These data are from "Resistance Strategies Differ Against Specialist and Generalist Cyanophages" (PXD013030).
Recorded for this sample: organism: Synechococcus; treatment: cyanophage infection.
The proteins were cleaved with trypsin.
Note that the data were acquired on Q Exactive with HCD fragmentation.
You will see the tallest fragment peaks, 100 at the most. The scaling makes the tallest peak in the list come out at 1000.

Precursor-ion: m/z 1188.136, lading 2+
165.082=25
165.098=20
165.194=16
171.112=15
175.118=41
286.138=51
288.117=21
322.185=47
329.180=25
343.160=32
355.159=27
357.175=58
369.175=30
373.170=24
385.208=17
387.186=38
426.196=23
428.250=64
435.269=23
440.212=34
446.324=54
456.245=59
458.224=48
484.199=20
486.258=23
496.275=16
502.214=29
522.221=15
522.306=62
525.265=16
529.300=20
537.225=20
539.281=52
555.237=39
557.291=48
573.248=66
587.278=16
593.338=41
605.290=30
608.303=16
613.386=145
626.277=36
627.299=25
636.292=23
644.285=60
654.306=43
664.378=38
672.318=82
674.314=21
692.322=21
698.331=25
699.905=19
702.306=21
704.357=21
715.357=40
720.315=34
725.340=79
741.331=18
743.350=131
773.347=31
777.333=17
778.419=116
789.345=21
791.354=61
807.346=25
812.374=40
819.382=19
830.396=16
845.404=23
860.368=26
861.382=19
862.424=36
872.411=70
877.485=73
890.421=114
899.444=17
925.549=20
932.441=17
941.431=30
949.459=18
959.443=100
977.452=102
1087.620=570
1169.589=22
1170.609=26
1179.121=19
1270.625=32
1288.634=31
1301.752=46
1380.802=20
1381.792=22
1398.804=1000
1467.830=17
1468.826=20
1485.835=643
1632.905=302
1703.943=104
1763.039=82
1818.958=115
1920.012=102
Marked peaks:
175.118,y1+ +R
322.185,y2+ +F
435.269,y3+ +I
522.306,y4+ +S
593.338,y5+ +A
664.378,y6+ +A
778.419,y7+ +N
877.485,y8+ +V
1087.620,y10+ +PI
1301.752,y12+ +LT
1398.804,y13+ +P
699.905,y13++
1485.835,y14+ +S
1632.905,y15+ +F
1703.943,y16+ +A
1818.958,y17+ +D
1920.012,y18+ +T
171.112,b2+ +VA
286.138,b3+ +D
343.160,b4+ +G
456.245,b5+ +L
557.291,b6+ +T
672.318,b7+ +D
743.350,b8+ +A
890.421,b9+ +F
977.452,b10+ +S
1288.634,b13+ +PLT
1380.802,y13-H2O+
1467.830,y14-H2O+
539.281,b6-H2O+
654.306,b7-H2O+
725.340,b8-H2O+
872.411,b9-H2O+
959.443,b10-H2O+
1169.589,b12-H2O+
1270.625,b13-H2O+
428.250,a5+
715.357,a8+
862.424,a9+
949.459,a10+
1179.121,precursor-H2O++
288.117,int TDA
357.175,int ADGL
387.186,int DGLT
1468.826,y14-H2O+ isotope
Putative peptide: VADGLTDAFSPLTPIVNAASIFR
Confidence: 99%
Close rivals: none
Modified residues: none
Explained intensity: 74%
Bonds covered: 19 of 22
Measured neutral mass: 2374.257 Da